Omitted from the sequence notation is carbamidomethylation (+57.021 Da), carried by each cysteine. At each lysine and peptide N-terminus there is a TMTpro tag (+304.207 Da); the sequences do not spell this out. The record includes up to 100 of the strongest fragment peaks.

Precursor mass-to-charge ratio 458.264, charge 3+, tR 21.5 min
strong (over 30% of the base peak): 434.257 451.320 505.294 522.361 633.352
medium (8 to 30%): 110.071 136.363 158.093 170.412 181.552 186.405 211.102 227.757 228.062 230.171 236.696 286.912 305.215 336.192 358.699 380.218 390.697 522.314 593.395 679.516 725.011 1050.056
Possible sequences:
#1 EAQM(+15.99)AAK (0.99)
Elemental formula: C46[13C]14H103N11[15N]4O18S
Share of listed intensity explained: 62%
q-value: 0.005
Neutral mass: 1371.770 Da
Order not fixed by the main ion series: none
Peaks accounted for: 451.320 [y1 +K], 522.361 [y2 +A], 593.395 [y3 +A], 434.257 [b1 +E], 505.294 [b2 +A], 633.352 [b3 +Q], 305.215 [cleaved tag]

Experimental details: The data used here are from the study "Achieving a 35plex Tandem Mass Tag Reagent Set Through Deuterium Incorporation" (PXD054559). Species: Homo sapiens. Sample details: material: cells. Digestion of the proteins employed trypsin. The fragmentation method was HCD.